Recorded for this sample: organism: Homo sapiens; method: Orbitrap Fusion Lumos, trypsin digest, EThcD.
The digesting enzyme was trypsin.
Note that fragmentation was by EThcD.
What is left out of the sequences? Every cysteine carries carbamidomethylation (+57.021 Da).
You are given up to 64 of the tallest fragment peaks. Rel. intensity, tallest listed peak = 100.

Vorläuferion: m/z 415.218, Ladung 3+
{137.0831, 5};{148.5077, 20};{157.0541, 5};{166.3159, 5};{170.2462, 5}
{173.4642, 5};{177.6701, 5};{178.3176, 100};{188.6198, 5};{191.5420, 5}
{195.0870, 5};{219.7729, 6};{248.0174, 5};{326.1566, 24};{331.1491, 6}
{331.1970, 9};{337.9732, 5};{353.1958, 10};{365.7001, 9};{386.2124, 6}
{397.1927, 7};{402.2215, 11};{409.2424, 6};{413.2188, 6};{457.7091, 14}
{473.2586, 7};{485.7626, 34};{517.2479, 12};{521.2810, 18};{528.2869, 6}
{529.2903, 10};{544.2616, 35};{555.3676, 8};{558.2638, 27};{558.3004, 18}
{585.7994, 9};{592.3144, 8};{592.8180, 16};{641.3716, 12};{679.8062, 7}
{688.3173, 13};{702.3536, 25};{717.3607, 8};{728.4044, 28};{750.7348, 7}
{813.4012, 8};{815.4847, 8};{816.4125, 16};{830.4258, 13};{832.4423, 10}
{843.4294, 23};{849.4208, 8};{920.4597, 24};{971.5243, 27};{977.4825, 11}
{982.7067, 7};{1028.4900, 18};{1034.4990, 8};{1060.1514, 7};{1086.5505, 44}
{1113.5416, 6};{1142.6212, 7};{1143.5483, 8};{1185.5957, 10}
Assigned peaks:
529.29,y(9) 2+
353.20,y(9) 3+
402.22,z(3)
517.25,z(4)
717.36,z(6)
485.76,z(8) 2+
521.28,z(9) 2+
585.80,z(10) 2+
528.29,c(5)
641.37,c(6)
728.40,c(7)
843.43,c(8)
971.52,c(9)
1086.55,c(10)
813.40,y(7)-NH3
Sequence: GEARPLSDKDR
Probability: 99%
Modifications: none
Calculated mass: 1242.6317 Da
Backbone bonds with an ion: 9 of 10
Measured neutral mass: 1242.632 Da